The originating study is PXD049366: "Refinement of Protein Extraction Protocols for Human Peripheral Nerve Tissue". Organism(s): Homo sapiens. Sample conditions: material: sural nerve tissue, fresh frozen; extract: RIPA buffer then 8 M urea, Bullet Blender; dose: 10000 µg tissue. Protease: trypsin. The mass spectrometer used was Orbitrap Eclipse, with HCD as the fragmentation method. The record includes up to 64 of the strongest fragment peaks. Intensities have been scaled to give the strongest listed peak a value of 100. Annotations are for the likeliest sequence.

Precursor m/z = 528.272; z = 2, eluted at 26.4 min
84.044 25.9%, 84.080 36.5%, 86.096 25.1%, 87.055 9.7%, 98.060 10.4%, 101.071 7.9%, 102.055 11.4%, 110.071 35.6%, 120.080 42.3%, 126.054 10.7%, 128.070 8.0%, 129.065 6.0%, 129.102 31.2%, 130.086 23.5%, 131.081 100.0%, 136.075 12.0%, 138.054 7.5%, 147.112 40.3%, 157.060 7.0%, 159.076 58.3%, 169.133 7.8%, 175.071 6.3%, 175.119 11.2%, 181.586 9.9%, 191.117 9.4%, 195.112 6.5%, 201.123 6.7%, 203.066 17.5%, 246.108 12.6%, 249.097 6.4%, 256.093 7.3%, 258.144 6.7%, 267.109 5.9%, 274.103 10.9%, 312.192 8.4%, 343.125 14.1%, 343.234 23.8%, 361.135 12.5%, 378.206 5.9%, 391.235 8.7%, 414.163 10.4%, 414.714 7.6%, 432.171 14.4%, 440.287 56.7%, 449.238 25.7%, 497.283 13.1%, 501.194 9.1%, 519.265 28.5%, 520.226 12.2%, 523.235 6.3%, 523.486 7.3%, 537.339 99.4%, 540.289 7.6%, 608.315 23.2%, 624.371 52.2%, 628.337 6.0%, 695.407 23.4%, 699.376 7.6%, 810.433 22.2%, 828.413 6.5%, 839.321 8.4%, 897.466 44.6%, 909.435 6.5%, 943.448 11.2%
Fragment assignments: y1 +K at 147.11, y3 +PV at 343.23, y4 +P at 440.29, y5 +P at 537.34, y6 +S at 624.37, y7 +A at 695.41, y8 +D at 810.43, y9 +S at 897.47, y9^2 at 449.24, b2 +SA at 159.08, b3 +S at 246.11, b4 +D at 361.14, b5 +A at 432.17, b10 at 909.44, y1-H2O at 129.10, y1-NH3 at 130.09, b4-H2O at 343.13, b5-H2O at 414.16, b6-H2O at 501.19, a2 at 131.08, prec-H2O^2 at 519.27, internal-SD-CO at 175.07, internal-PP at 195.11, internal-SD at 203.07, internal-ASD-H2O at 256.09, internal-ASD at 274.10, internal-PPPV at 391.24, K-NH3 immonium at 84.08
Best hit: SASDASPPPVK - 99%
Matched intensity: 66%
Protein match: Basement membrane-specific heparan sulfate proteoglycan core protein (HSPG2, P98160)
Precursor neutral mass: 1054.529 Da
Peptide ends: one end was not made by the enzyme